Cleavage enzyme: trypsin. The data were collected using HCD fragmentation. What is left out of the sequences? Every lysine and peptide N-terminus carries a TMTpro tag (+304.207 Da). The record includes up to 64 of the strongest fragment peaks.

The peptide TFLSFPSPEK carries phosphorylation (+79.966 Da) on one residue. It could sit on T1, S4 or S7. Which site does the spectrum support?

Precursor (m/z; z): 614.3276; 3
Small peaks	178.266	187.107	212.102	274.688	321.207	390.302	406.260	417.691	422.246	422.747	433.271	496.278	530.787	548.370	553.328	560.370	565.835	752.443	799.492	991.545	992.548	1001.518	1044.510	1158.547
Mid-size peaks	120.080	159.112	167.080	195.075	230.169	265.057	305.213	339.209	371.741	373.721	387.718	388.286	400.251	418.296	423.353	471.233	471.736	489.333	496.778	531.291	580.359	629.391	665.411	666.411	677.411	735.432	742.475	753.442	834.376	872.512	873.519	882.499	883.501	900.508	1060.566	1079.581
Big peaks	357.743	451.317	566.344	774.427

The assignment to S7 agrees with y5++ at 471.233, b4+ at 753.442 and b5+ at 900.508, while the assignment to S4 does not. Putting the modification on S7 matches y5++ at 471.233, b3+ at 666.411 and b4+ at 753.442; putting it on T1 does not. The location is S7: TFLSFPS[Phospho]PEK.

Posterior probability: 0.99
Identified fragments: F immonium 120.080, tag ion 305.213, y3++ 339.209, y4-H3PO4++ 373.721, b1+ 406.260, y5-H3PO4++ 422.246, y5-H3PO4++ 13C 422.747, y1+ 451.317, y5++ 471.233, y5++ 13C 471.736, b2+ 553.328, y2+ 580.359, b3+ 666.411, y3+ 677.411, b4-H2O+ 735.432, b4+ 753.442, a5+ 872.512, b5-H2O+ 882.499, b5+ 900.508